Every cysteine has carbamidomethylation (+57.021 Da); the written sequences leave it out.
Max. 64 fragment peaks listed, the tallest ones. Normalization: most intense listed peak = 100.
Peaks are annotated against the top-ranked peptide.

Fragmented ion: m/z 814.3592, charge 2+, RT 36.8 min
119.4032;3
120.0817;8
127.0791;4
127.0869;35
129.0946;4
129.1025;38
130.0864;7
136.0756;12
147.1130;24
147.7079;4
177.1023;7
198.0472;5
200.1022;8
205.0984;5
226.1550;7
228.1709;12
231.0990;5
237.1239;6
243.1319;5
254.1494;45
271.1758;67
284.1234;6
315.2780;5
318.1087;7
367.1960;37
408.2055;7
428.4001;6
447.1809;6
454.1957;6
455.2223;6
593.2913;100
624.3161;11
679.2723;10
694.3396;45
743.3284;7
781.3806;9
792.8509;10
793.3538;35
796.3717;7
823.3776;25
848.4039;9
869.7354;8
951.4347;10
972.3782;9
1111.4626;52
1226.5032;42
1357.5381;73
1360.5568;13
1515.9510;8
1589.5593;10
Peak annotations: 129.1025 y1-H2O+ | 130.0864 y1-NH3+ | 136.0756 imm Y | 147.1130 y1+ | 231.0990 internal ET | 254.1494 b2-NH3+ | 271.1758 b2+ | 284.1234 internal PEG | 367.1960 y3+ | 593.2913 y5+ | 679.2723 y11++ | 694.3396 y6+ | 743.3284 y12++ | 823.3776 y7+ | 951.4347 y8+ | 1111.4626 y9+ | 1226.5032 y10+ | 1357.5381 y11+
Candidates:
1. (+43.01)-VKMDCQETPEGYK - 99%
Modified residues: carbamylation on the N-terminus | Monoisotopic mass: 1626.7018 Da | Precursor mass error: +1.3 ppm | Intensity explained: 68% | Cleavages seen: 10 of 12 | Measured neutral mass: 1626.704 Da

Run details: Organism: Homo sapiens. Experimental condition: strain: LoVo. For digestion, trypsin was used. Fragmentation was done with HCD.